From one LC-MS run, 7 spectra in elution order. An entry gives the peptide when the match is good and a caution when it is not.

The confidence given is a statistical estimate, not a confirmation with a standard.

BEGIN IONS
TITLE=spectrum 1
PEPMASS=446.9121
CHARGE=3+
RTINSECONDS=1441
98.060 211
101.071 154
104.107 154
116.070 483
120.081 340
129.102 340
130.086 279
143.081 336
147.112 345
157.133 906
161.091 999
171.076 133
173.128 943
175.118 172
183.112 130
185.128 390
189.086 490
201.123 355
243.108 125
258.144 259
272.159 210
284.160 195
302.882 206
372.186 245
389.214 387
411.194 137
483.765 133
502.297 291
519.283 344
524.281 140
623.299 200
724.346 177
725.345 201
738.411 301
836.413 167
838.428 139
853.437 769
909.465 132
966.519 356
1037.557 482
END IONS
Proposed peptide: TSIAIDTIINQK plus a sodium ion in place of a proton (+21.982 Da), site not determined, 90%
Fragment matches: 147.112 y1 | 389.214 y3 | 502.297 y4 | 853.437 y7 | 966.519 y8 | 483.765 y8^2+ | 1037.557 y9 | 519.283 y9^2+ | 189.086 b2 | 623.299 b6 | 724.346 b7 | 129.102 y1-H2O | 130.086 y1-NH3 | 258.144 y2-NH3 | 372.186 y3-NH3 | 836.413 y7-NH3 | 171.076 b2-H2O | 284.160 b3-H2O | 161.091 a2 | 157.133 internal IA-CO | 173.128 internal SI-CO | 183.112 internal SI-H2O | 185.128 internal IA | 201.123 internal SI | 243.108 internal NQ | 272.159 internal SIA | 101.071 Imm-Q

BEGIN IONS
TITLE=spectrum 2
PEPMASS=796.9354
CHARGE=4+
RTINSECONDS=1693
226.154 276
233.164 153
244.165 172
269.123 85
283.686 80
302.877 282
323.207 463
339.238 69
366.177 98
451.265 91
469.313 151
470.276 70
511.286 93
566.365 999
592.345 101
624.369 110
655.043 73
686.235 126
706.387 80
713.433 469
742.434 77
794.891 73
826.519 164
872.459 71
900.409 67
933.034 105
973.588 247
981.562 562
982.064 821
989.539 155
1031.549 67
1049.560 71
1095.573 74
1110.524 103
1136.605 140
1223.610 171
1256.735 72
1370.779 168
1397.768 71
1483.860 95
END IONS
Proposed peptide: IPKPSTPPGSSC[Propionamide]PPGNILGGPSVFIFPPKPK, 90%
Fragment matches: 244.165 y2 | 469.313 y4 | 566.365 y5 | 283.686 y5^2+ | 713.433 y6 | 826.519 y7 | 973.588 y8 | 1256.735 y11 | 1370.779 y13 | 1483.860 y14 | 742.434 y14^2+ | 933.034 y18^2+ | 981.562 y19^2+ | 339.238 b3 | 624.369 b6 | 1049.560 b11 | 1223.610 b12 | 794.891 b16^2+ | 226.154 y2-H2O | 1031.549 b11-H2O | 269.123 internal PGN | 323.207 internal PKP | 366.177 internal PPGN | 470.276 internal FPPK | 511.286 internal PKPST | 592.345 internal PPGNIL | 982.064 y19^2+ isotope

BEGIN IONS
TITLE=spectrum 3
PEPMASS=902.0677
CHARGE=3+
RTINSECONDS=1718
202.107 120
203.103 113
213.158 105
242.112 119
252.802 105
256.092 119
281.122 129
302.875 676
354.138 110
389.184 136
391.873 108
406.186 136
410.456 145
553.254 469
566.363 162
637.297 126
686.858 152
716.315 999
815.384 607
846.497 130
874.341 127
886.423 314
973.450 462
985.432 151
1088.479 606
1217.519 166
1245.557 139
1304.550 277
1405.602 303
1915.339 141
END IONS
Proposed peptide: SSSTAYM[Oxidation]QLSNLTSEDSAVYFC[Carbamidomethyl]AR, 80%; alternatively SSSTAYM[Oxidation]QLNSLTSEDSAVYFC[Carbamidomethyl]AR, 5%
Different peptides fit this precursor.
Fragment matches (best match): 406.186 y3 | 553.254 y4 | 716.315 y5 | 815.384 y6 | 886.423 y7 | 973.450 y8 | 1088.479 y9 | 1217.519 y10 | 1304.550 y11 | 1405.602 y12 | 985.432 b9 | 389.184 internal M[Oxidation]QL

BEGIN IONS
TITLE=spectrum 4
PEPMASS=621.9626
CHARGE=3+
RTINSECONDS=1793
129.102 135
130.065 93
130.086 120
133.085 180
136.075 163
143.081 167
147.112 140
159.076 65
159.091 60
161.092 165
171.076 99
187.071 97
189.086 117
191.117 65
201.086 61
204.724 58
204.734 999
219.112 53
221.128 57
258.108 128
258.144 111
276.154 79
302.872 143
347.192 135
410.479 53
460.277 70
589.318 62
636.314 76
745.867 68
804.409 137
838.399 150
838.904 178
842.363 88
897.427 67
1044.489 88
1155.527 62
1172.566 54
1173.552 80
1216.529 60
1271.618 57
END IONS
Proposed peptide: no reliable match

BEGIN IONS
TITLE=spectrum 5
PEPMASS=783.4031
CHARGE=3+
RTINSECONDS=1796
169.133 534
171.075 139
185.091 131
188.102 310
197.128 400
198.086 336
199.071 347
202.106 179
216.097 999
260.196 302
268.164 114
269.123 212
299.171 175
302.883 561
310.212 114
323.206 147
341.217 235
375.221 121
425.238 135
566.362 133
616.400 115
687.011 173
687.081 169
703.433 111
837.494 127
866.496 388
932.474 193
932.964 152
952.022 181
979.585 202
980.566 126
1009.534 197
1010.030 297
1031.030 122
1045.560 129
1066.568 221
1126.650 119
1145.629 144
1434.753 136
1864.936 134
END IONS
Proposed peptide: DTAPVLDSDGSYFIYSKLDIK as its M+1 isotope, 90%
Fragment matches: 260.196 y2 | 375.221 y3 | 616.400 y5 | 703.433 y6 | 866.496 y7 | 979.585 y8 | 1126.650 y9 | 932.474 y16^2+ | 425.238 y7-NH3^2+ | 199.071 b2-H2O | 268.164 internal APV | 310.212 internal PVL

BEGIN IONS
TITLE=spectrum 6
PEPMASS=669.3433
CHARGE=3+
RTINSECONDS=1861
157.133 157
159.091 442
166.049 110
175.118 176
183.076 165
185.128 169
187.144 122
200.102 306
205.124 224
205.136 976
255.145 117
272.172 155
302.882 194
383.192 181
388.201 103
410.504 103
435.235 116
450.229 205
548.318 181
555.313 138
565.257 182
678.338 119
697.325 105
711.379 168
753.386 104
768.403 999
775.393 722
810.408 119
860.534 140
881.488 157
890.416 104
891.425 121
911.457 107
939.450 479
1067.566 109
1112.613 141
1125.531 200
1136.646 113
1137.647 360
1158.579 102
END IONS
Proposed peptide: QRPEQ[Deamidated]GLEWIGYIYPR, 60%; alternatively Q[Deamidated]RPEQGLEWIGYIYPR, 35%
Positional isomers that this scan does not fully resolve.
Fragment matches (best match): 175.118 y1 | 272.172 y2 | 435.235 y3 | 548.318 y4 | 711.379 y5 | 768.403 y6 | 881.488 y7 | 1067.566 y8 | 697.325 b6 | 810.408 b7 | 939.450 b8 | 1125.531 b9 | 255.145 y2-NH3 | 911.457 a8 | 159.091 Imm-W

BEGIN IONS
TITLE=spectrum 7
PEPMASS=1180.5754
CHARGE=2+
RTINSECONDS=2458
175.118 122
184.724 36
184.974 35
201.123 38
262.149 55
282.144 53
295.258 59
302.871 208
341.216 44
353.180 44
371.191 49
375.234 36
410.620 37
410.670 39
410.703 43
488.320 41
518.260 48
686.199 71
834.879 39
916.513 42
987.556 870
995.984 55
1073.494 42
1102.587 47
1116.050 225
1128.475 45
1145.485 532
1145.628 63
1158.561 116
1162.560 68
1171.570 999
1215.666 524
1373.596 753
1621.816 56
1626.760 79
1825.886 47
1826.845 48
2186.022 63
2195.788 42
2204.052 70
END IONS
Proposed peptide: EVAAFAQFGSDLDAATQQLLSR with a sodium ion in place of a proton (+21.982 Da) (unlocalised), 90%
Fragment matches: 175.118 y1 | 262.149 y2 | 375.234 y3 | 488.320 y4 | 916.513 y8 | 987.556 y9 | 1102.587 y10 | 1215.666 y11 | 1116.050 y21^2+ | 371.191 b4 | 518.260 b5 | 1145.485 b11 | 1373.596 b13 | 2186.022 b21 | 1626.760 y15-NH3 | 1825.886 y17-NH3 | 282.144 b3-H2O | 353.180 b4-H2O | 201.123 a2 | 1171.570 precursor-H2O^2+

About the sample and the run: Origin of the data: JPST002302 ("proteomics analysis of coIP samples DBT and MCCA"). In terms of species, the sample is from Mus musculus. Heart lysates in RIPA buffer immunoprecipitated with anti-DBT, anti-MCCA or IgG on protein G beads; tryptic peptides analysed label-free by nanoLC C18 on Q Exactive HF, positive ESI, data-dependent acquisition. Experimental condition: genotype: wild type; treatment: IgG control pull-down. Proteins were proteolysed with trypsin. Fragmentation: HCD.